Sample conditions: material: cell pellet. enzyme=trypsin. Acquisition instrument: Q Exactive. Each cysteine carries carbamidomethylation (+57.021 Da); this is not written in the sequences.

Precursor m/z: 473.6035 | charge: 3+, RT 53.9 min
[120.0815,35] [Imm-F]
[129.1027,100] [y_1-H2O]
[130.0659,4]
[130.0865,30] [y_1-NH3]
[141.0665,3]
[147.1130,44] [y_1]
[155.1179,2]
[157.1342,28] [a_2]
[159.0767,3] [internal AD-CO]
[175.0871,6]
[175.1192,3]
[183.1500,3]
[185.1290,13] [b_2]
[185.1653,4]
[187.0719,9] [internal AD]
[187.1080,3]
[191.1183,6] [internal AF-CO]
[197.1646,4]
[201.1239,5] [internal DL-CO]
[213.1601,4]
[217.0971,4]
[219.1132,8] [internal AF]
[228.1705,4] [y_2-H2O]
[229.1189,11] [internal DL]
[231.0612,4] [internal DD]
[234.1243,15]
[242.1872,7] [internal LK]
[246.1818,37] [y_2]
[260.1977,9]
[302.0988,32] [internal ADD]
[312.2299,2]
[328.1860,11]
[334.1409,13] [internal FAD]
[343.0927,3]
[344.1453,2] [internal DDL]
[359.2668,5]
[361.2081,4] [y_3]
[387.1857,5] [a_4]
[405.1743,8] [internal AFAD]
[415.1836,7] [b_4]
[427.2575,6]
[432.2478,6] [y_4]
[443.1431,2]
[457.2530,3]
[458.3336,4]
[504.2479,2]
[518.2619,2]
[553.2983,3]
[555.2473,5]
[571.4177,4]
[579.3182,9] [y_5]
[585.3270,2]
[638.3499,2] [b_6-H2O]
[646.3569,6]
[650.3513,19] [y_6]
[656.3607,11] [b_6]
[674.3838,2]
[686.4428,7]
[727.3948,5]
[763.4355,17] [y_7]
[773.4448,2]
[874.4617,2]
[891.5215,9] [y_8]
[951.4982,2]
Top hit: LADDLKIAFADVK
How sure: 0.99
Share of listed intensity explained: 77% | Bond coverage: 10 of 12 | Protein: Pyruvate, phosphate dikinase (ppdK, A0A0B7GVS2) | Protein positions: 655-667 | Precursor neutral mass: 1417.789 Da | Residues the ladder does not order: L1-A2